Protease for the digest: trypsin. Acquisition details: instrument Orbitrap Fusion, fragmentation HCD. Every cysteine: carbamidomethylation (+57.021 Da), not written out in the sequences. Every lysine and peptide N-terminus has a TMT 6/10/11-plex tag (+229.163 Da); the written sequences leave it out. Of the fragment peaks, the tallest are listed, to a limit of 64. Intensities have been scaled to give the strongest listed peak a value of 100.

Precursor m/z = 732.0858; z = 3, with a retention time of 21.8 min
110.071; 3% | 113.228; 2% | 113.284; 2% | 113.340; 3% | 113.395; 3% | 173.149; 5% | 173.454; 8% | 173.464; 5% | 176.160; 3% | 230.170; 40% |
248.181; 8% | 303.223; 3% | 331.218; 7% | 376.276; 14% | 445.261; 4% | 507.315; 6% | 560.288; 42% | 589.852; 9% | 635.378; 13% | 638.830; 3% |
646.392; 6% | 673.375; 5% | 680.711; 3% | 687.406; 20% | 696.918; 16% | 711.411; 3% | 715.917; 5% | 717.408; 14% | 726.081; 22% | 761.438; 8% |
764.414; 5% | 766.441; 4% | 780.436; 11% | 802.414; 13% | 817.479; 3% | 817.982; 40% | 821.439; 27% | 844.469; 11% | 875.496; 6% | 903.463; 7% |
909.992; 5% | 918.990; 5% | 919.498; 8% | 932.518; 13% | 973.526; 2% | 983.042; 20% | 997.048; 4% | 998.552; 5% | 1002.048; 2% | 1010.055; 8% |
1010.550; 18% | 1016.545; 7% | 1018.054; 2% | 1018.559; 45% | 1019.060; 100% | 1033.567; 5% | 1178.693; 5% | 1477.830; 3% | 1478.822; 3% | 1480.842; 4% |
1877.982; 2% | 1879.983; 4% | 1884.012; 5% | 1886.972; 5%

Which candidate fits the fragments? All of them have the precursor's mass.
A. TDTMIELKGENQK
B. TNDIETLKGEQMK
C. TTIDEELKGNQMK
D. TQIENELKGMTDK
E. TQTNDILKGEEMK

Choice B (TNDIETLKGEQMK). Count of matched b and y ions: 4 for A, 25 for B, 8 for C, 4 for D and 6 for E.

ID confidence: 99%
Identified fragments: y(1) +K = 376.276; y(2) +M = 507.315; y(3) +Q = 635.378; y(4) +E = 764.414; y(5) +G = 821.439; y(6) +K = 1178.693; y(6)++ = 589.852; y(7)++ +L = 646.392; y(8)++ +T = 696.918; y(9)++ +E = 761.438; y(10)++ +I = 817.982; y(11)++ +D = 875.496; y(12)++ +N = 932.518; b(1) +T = 331.218; b(2) +N = 445.261; b(3) +D = 560.288; b(4) +I = 673.375; b(5) +E = 802.414; b(6) +T = 903.463; b(7) +L = 1016.545; b(8)++ +K = 687.406; b(9)++ +G = 715.917; b(10)++ +E = 780.436; b(11)++ +Q = 844.469; b(12)++ +M = 909.992; a(1) = 303.223; prec-H2O+++ = 726.081; cleaved tag = 230.170